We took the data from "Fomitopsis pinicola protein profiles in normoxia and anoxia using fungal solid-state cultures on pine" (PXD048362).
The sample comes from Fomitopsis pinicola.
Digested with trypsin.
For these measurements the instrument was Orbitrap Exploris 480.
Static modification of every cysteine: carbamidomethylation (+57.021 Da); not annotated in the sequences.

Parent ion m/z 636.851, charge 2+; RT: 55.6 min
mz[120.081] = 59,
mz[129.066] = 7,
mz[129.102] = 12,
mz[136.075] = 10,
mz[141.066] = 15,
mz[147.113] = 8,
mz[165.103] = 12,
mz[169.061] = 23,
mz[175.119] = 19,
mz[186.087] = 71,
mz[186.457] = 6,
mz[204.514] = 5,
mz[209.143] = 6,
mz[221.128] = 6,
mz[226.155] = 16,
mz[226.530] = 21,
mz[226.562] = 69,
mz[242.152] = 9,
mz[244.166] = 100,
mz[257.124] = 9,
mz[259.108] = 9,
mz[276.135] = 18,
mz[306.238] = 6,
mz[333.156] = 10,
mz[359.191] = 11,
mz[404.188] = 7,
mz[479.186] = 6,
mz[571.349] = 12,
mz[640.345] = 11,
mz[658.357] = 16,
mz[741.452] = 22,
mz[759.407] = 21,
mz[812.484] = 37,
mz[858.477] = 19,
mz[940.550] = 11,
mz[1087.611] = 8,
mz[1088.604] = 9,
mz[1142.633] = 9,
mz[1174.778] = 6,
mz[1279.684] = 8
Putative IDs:
- GQFQAGILVDPK, good, 85%
- GQFQAGIIVDPK, speculative, 15%
I/L variants: identical fragment masses.
Modified residues: none; Molecular formula: C58H93N15O17; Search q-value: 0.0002
Interpreted peaks (top candidate):
120.081 immonium F
129.066 int(AG)
129.102 y1-H2O
147.113 y1
169.061 b2-NH3
186.087 b2
226.155 y2-H2O
244.166 y2
257.124 int(QAG)
276.135 int(QF)
333.156 b3
359.191 y3
571.349 y5
741.452 y7
812.484 y8
940.550 y9
1087.611 y10